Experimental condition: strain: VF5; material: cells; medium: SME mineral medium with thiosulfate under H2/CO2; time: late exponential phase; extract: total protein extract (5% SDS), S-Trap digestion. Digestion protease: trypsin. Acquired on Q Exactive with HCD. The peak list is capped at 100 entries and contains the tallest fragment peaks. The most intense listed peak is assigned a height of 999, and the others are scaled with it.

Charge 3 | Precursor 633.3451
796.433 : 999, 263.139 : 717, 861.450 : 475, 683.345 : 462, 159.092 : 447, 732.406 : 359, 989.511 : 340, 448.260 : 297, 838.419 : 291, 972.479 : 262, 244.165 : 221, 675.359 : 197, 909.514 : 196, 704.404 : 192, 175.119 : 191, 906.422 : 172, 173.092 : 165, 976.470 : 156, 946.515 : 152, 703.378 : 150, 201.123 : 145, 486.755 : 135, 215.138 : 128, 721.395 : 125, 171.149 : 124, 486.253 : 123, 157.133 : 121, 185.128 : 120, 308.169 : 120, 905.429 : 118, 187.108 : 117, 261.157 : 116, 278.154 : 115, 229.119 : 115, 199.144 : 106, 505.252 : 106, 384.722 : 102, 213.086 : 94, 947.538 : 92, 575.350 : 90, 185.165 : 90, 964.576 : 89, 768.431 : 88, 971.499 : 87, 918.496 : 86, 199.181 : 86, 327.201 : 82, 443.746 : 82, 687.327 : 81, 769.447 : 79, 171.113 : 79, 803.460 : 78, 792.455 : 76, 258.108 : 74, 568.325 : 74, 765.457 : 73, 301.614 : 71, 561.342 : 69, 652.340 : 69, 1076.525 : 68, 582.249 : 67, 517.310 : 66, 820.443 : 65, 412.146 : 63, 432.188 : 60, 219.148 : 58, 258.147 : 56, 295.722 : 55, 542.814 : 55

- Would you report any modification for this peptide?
  Nope.

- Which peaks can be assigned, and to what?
  b2 171.113
y2 278.154
b3 308.169
y4 448.260
y9-18^2 486.253
y9-18^2 13C 486.755
y5 561.342
b5 568.325
b6 683.345
y7 732.406
b7 796.433
y8 861.450
b8 909.514
y9-18 971.499
y9-17 972.479
y9 989.511

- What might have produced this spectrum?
  GLHFLDLIQEGNIGLMK (prob. 99%)

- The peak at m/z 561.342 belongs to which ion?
  Ion: y5. m/z: 561.342. Corresponds to the last 5 residues (IGLMK), charge 1+.

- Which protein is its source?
  RNA polymerase sigma factor SigA (rpoD, O67464), residues 361 to 377.

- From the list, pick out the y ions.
  y2, y4, y5, y7, y8 and y9.